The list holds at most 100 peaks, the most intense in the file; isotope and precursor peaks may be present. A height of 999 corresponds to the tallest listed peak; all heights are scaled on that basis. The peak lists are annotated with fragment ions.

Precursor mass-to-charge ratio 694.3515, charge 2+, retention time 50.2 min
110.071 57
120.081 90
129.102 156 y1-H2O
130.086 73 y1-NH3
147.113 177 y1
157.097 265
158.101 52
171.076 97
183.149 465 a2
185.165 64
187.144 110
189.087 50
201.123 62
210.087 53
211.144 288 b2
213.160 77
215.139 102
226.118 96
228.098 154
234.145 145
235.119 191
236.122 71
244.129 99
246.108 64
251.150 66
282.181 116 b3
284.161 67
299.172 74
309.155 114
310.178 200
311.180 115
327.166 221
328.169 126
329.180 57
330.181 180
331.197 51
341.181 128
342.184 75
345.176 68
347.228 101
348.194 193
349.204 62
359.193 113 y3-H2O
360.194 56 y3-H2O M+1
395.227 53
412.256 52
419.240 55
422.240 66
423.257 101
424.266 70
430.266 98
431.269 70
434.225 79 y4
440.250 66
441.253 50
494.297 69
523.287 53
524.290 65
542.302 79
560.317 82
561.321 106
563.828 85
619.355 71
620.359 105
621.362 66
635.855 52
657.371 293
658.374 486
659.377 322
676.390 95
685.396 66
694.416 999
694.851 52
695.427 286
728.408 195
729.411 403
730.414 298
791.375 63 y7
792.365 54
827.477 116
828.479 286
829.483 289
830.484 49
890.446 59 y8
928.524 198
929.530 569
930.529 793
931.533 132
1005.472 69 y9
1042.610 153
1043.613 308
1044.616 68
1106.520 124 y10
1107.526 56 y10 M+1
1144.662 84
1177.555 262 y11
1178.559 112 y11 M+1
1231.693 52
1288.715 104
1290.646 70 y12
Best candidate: PLATDVDIEGTEK
Confidence: secure, 99%
Close rivals: n/a
Modified residues: none
Elemental formula: C59H98N14O24
Monoisotopic mass: 1386.6878 Da
Explained intensity: 16%
Bonds covered: 8 of 12
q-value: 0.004
Precursor neutral mass: 1386.688 Da
Order not fixed by the main ion series: D7-E9, G10-E12

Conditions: Species: Methylocystis hydrogenophila. Cleaved with trypsin. The mass spectrometer used for acquisition was Q Exactive.